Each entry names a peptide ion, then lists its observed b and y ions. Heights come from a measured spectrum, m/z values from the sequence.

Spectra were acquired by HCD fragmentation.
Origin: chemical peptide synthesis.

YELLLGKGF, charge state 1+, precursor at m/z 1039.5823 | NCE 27
293.113 33 b2+
351.203 38 y3+
406.197 98 b3+
408.224 83 y4+
519.281 100 b4+
521.308 59 y5+
632.365 39 b5+
634.392 26 y6+
689.387 26 b6+
747.476 26 y7+
817.482 31 b7+
874.503 49 b8+
876.519 3 y8+

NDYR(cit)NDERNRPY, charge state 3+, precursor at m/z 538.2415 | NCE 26
230.077 36 b2+
279.134 15 y2+
353.193 4 y5++
393.140 10 b3+
417.714 80 y6++
475.228 10 y7++
532.249 80 y8++
549.278 6 y4+
550.226 2 b4+
610.792 43 y9++
667.795 8 b10++
692.324 100 y10++
749.837 30 y11++
779.295 12 b6+

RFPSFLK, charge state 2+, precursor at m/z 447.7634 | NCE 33
147.113 53 y1+
244.634 1 b4++
260.197 16 y2+
304.177 7 b2+
407.265 2 y3+
488.262 42 b4+
494.297 1 y4+
591.350 5 y5+
635.330 100 b5+
738.419 2 y6+
748.414 33 b6+

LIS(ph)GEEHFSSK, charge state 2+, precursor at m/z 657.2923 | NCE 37
147.113 54 y1+
227.175 33 b2+
234.145 69 y2+
321.177 94 y3+
367.677 5 y6++
394.174 7 b3+
460.709 4 y8++
468.245 100 y4+
605.304 94 y5+
734.347 54 y6+
863.389 21 y7+
920.411 46 y8+
1087.409 13 y9+

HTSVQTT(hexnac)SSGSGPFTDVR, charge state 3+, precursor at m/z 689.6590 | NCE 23
175.119 6 y1+
239.114 50 b2+
274.187 100 y2+
327.664 6 b6++
367.695 35 y6++
389.214 10 y3+
396.206 19 y7++
425.214 11 b4+
439.722 8 y8++
468.233 8 y9++
490.262 11 y4+
511.749 9 y10++
553.273 35 b5+
555.265 11 y11++
654.321 36 b6+
734.383 70 y6+
791.405 60 y7+
878.437 45 y8+
914.932 26 y16++
935.458 65 y9+
1022.490 46 y10+
1109.522 33 y11+

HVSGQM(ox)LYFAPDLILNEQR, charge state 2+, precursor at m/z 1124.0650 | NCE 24
237.135 50 b2+
885.515 25 y7+
932.429 25 b8+
1079.498 25 b9+
1097.595 100 y9+
1150.535 50 b10+
1168.632 50 y10+
1315.700 50 y11+
1478.764 25 y12+

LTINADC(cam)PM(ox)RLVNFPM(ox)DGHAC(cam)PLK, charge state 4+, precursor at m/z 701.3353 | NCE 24
147.113 5 y1+
215.139 17 b2+
571.260 10 y10++
672.327 5 y17+++
700.855 100 b12++
725.670 7 y18+++
764.013 12 y19+++
787.692 10 y20+++
788.361 12 b7+
825.706 26 y21+++
863.401 26 y22+++
897.083 5 y23+++
897.425 12 y8+
1141.513 5 y10+

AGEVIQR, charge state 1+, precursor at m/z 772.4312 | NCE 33
129.066 11 b2+
175.119 93 y1+
258.108 68 b3+
303.178 15 y2+
357.177 100 b4+
416.262 13 y3+
470.261 27 b5+
515.330 68 y4+
598.320 10 b6+

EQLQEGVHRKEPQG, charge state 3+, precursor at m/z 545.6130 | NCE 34
204.098 12 y2+
258.108 30 b2+
301.151 73 y3+
371.193 9 b3+
426.228 23 y7++
475.762 10 y8++
504.273 49 y9++
568.794 54 y10++
632.823 62 y11++
689.365 100 y12++
851.448 21 y7+
1136.581 11 y10+

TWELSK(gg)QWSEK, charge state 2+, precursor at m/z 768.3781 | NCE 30
147.113 13 y1+
276.155 6 y2+
288.134 100 b2+
363.187 24 y3+
417.177 60 b3+
530.261 10 b4+
549.267 24 y4+
617.293 6 b5+
624.815 6 y9++
677.325 19 y5+
717.854 8 y10++
919.463 26 y6+
1006.495 93 y7+
1119.579 59 y8+
1248.622 100 y9+

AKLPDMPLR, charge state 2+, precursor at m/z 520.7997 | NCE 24
200.139 40 b2+
313.223 31 b3+
364.692 4 y6++
385.256 2 y3+
421.234 13 y7++
485.281 2 y8++
516.296 12 y4+
525.303 2 b5+
631.323 2 y5+
728.376 100 y6+
841.460 34 y7+